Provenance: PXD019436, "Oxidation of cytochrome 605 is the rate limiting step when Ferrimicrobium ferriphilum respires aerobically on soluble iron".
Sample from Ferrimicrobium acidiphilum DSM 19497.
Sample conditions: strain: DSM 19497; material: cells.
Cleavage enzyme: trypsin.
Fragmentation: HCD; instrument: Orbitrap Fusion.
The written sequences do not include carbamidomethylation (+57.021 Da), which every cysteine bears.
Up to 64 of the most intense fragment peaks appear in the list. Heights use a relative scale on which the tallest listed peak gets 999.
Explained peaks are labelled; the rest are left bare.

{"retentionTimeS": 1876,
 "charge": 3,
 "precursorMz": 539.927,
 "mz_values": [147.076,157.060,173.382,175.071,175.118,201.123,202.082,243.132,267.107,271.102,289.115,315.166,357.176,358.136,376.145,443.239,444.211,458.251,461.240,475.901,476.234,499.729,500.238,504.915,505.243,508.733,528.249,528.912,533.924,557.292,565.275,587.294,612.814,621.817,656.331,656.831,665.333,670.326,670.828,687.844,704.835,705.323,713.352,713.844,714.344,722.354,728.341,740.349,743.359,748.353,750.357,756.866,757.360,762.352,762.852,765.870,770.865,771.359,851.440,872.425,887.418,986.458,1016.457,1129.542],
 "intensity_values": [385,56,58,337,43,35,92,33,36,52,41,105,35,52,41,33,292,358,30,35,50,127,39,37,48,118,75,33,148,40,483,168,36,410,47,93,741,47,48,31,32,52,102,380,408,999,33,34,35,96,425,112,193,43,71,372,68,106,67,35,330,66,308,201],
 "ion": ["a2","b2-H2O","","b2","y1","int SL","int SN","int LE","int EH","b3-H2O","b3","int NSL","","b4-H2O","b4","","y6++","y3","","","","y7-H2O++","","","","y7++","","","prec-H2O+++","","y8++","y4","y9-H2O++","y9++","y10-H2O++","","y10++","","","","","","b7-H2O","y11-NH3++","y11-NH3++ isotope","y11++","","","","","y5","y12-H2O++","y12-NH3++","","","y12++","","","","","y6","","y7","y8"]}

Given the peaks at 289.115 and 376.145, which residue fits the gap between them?
Here the gap is 87.030, a match for serine (S) with its residue mass of 87.032.

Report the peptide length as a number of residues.
Peptide length = 13 residues.

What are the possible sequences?
1. SSNSLLEHYEPWR (prob. 99%)

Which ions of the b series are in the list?
b2, b3 and b4.

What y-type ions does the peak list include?
y1, y3, y4, y5, y6, y7, y8, y9, y10, y11 and y12.

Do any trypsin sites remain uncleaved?
No.

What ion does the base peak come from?
m/z 722.354 = y11++; the last 11 residues (NSLLEHYEPWR), charge 2+.